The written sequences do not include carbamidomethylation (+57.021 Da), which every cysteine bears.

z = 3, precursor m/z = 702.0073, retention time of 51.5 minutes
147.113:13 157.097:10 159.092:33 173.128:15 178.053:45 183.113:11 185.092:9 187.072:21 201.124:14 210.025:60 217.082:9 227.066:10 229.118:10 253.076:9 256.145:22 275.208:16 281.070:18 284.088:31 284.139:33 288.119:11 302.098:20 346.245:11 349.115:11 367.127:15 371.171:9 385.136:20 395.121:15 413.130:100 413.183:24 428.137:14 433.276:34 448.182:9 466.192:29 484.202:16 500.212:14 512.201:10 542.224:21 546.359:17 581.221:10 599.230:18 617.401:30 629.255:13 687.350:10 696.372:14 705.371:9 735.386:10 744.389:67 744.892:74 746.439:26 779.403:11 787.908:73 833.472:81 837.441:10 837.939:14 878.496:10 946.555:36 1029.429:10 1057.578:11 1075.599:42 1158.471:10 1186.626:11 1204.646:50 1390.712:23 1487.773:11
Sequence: EN(+0.98)GEVSPWEELSEALSAKK
How sure: 0.95
Competing matches: none
Monoisotopic mass: 2103.0008 Da; Error: -0.3 ppm; Share of listed intensity explained: 76%; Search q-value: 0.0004; Protein: Coilin (COIL, Q8RWK8); Position in protein: 546-564; Neutral mass: 2103.000 Da; Order not fixed by the main ion series: E1-G3
Ion assignments: y1 at 147.113, internal SP-CO at 157.097, W immonium at 159.092, internal LS-CO at 173.128, internal LS-H2O at 183.113, internal SP at 185.092, internal GE at 187.072, internal LS at 201.124, a2 at 217.082, b2-H2O at 227.066, internal EV at 229.118, internal PW-CO at 256.145, y2 at 275.208, b3-H2O at 284.088, internal PW at 284.139, internal SEA at 288.119, b3 at 302.098, y3 at 346.245, internal SPW at 371.171, b4-H2O at 413.130, internal PWE at 413.183, y4 at 433.276, internal SPWE at 500.212, b5-H2O at 512.201, internal PWEE at 542.224, y5 at 546.359, b6-H2O at 599.230, y6 at 617.401, y12-NH3++ at 687.350, y13-H2O++ at 735.386, y13++ at 744.389, y13++ 13C at 744.892, y7 at 746.439, y14++ at 787.908, y8 at 833.472, y15++ at 837.441, y15++ 13C at 837.939, y9 at 946.555, y10-H2O at 1057.578, y10 at 1075.599, y11-H2O at 1186.626, y11 at 1204.646, y12 at 1390.712, y13 at 1487.773

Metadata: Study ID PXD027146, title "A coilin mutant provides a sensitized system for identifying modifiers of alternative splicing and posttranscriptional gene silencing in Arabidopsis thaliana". The sample was sourced from Arabidopsis thaliana. Experimental condition: strain: Col-0; material: seedlings; time: 2 weeks old. The protease used was trypsin. Acquisition details: instrument Q Exactive, fragmentation HCD.